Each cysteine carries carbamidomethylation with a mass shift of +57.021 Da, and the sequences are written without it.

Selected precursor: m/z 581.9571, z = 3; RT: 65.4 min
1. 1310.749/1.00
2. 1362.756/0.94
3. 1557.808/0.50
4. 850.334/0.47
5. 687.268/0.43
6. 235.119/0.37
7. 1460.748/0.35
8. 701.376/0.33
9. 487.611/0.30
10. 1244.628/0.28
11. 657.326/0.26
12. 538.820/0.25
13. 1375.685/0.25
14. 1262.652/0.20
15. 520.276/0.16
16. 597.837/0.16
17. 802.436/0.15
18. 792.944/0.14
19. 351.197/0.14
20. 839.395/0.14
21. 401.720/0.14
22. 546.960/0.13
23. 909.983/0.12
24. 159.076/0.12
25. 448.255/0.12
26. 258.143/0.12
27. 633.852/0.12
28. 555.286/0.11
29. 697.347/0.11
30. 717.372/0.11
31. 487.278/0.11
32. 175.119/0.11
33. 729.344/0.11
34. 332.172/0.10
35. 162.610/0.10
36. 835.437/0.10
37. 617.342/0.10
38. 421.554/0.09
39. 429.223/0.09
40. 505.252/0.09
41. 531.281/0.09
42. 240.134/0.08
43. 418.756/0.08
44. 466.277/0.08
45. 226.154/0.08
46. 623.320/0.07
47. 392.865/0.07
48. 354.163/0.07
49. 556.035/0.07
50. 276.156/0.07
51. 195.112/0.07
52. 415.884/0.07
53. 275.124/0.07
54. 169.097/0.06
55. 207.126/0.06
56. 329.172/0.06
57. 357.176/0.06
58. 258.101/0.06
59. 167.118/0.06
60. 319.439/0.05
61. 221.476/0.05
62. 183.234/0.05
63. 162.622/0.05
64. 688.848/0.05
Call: DAPPAIS[Phospho]PLTPKAEEK 90%
Calculated mass: 1742.8492 Da
Mass error: +0.2 ppm
Matched intensity: 28%
Backbone bonds with an ion: 5 of 15
Neutral mass: 1742.849 Da
Assignments: 1362.756 y_13-H3PO4, 1557.808 y_14, 1460.748 y_13, 701.376 y_6, 597.837 y_11-H3PO4²⁺, 802.436 y_7, 351.197 y_6²⁺, 401.720 y_7²⁺, 159.076 a_2, 258.143 y_2-H2O, 276.156 y_2

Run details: Biological source: Carassius carassius. Sample details: material: brain; extract: phosphopeptides (TiO2 enrichment). Peptides were produced with trypsin as the protease. Measured on Q Exactive.